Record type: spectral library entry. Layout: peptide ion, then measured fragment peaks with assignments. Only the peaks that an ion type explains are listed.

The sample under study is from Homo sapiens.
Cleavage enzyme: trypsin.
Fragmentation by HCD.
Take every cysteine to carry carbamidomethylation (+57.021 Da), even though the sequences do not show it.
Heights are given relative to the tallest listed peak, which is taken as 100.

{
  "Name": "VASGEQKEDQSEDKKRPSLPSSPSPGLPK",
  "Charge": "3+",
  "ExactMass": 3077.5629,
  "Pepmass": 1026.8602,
  "Mz": [129.102,130.086,143.118,147.113,155.082,171.113,226.155,240.134,244.166,257.161,258.145,268.165,274.103,315.130,339.167,345.139,357.249,373.171,402.162,426.198,444.209,452.249,511.323,572.266,695.406,700.361,811.390,829.403,944.433,966.518,967.523,1068.070,1072.484,1263.698,1275.609,1403.593,1418.194,1675.965],
  "y": [13.28,2.17,7.45,9.37,4.77,6.79,15.64,2.42,100.00,1.72,1.81,2.93,3.58,2.21,2.35,2.38,3.65,2.31,3.56,2.34,4.41,2.87,16.09,2.83,2.15,2.65,2.08,6.21,8.32,2.57,2.63,2.33,1.87,4.20,1.35,6.84,2.15,1.32],
  "label": ["y1-H2O","y1-NH3","a2","y1","PG internal","b2","y2-H2O","b3-H2O","y2","QK internal","b3","PGL internal","SGE internal","GEQ internal","PSPG internal","QSE internal","y3","KED internal","SGEQ internal","b5-H2O","b5","PSPGL internal","y5","b6","y7","b7","b8-H2O","b8","b9","y10","y10 isotope","y20++","b10","y13","b24-H2O++","b13","b27++","y16"]
}
Assignment confidence: secure, 99%

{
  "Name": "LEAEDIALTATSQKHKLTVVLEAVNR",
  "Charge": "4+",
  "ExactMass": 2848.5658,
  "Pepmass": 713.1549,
  "Mz": [173.093,175.120,201.088,201.125,215.140,229.120,243.135,245.078,300.157,314.172,316.116,429.200,459.270,540.232,588.313,621.383,701.397,727.093,753.958,764.785,800.468,803.133,803.470,846.140,861.511,869.825,899.540,912.033,912.838,947.553,989.570,998.079,1000.587,1054.620,1090.139,1113.669,1241.771,1378.822],
  "y": [8.97,7.41,13.34,11.09,100.00,7.35,85.16,9.50,8.68,15.69,35.25,13.57,24.49,6.03,34.74,6.32,34.13,11.49,6.32,6.47,32.57,6.40,17.27,10.27,7.36,59.42,12.99,15.61,6.17,19.06,8.40,38.16,31.54,30.59,35.99,22.78,6.95,7.50],
  "label": ["TA internal","y1","EA internal","TV internal","a2","DI internal","b2","ED internal","DIA internal","b3","AED internal","AEDI internal","y4","b5-H2O","y5","y11++","y6","y20+++","y13++","y21+++","y7","y22+++","y22+++ isotope","y23+++","y15++","y24+++","y8","y16++","y25+++","y17++","y18-NH3++","y18++","y9","y19++","y20++","y10","y11","y12"]
}
Assignment confidence: secure, 99%